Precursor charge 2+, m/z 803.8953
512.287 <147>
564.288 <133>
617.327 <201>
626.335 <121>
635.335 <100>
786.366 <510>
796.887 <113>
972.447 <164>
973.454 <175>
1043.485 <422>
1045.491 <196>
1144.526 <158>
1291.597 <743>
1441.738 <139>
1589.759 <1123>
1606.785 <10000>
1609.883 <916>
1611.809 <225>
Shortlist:
1. K[+86.0368]TFTAWC[+57.0215]NSHLR 0.90
Modifications: hydroxyisobutyrylation on K1 and carbamidomethylation on C7
Theoretical neutral mass: 1605.7722 Da
Matched intensity: 82%
Fragment ions:
y(4): 512.287
b(5)-H2O: 617.327
y(5): 626.335
b(5): 635.335
y(6): 786.366
y(7): 972.447
y(7) 13C: 973.454
y(8): 1043.485
y(9): 1144.526
y(10): 1291.597
prec: 1606.785

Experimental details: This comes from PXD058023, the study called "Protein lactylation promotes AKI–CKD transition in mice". Biological source: Mus musculus. Recorded for this sample: material: kidney. The digestion used trypsin. The experiment used timsTOF Pro as its mass spectrometer. The software merged each recognised isotope cluster into one peak at charge 1.